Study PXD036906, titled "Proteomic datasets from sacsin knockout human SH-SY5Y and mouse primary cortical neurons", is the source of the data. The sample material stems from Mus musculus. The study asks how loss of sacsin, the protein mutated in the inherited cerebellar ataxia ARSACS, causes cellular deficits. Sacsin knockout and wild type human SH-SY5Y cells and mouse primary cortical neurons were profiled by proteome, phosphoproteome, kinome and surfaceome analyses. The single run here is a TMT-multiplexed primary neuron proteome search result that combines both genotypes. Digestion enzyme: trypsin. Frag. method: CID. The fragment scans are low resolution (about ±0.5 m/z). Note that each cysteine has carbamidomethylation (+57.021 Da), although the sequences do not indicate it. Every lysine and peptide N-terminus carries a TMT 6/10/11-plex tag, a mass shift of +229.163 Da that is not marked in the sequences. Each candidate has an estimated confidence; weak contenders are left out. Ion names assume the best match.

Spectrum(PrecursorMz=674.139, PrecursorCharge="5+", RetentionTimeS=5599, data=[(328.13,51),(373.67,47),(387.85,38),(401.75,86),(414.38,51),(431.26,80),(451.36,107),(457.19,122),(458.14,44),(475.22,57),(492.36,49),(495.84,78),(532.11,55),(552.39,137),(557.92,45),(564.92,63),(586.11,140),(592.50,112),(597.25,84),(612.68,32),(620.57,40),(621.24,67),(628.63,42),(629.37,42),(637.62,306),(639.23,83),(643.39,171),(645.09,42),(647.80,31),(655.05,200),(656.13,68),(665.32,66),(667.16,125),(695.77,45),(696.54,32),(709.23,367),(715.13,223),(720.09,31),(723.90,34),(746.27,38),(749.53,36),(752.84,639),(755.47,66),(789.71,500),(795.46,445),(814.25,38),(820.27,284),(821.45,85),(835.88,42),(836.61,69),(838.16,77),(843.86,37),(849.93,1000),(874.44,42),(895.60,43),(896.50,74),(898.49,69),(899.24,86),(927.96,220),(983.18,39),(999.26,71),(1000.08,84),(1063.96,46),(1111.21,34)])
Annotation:
431.26	y5^2+
457.19	y2-H2O
475.22	y2
552.39	y7^2+
586.11	b3
643.39	y13^3+
709.23	y15-H2O^3+
715.13	y15^3+
752.84	y16^3+
795.46	y17^3+
820.27	b5
821.45	b5 isotope
849.93	y18^3+
927.96	y20^3+
ID: DLQSFYQLQSHYEEEHLEDRDVK [very high, 99%]
Modified residues: only the fixed ones
Formula: C143[13C]8H226N36[15N]2O49
Calculated monoisotopic mass: 3365.6570 Da
Cleavages seen: 9 of 22
Organism: Mus musculus